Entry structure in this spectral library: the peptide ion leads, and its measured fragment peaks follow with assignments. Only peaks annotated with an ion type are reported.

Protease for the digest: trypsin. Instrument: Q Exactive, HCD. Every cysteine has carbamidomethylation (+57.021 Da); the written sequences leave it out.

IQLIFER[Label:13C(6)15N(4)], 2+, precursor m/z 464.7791
```text
101.072,12 <imm Q>
102.056,12 <imm E>
120.081,89 <imm F>
185.128,61 <y1>
214.156,15 <a2>
225.123,19 <b2-NH3>
242.150,62 <b2>
277.119,10 <internal-FE>
355.233,10 <b3>
399.230,21 <y6-H2O++>
461.241,30 <y3>
574.324,43 <y4>
687.408,100 <y5>
798.441,25 <y6-NH3>
815.470,26 <y6>
```
Probability correct: 0.99

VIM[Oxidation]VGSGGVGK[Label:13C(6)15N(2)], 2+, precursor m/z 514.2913
```text
137.117,62 <y1-H2O>
155.128,29 <y1>
185.165,100 <a2>
212.149,26 <y2>
213.160,45 <b2>
360.195,35 <b3>
512.289,19 <y6>
569.314,70 <y7>
668.388,37 <y8>
815.418,39 <y9>
```
Probability correct: 0.99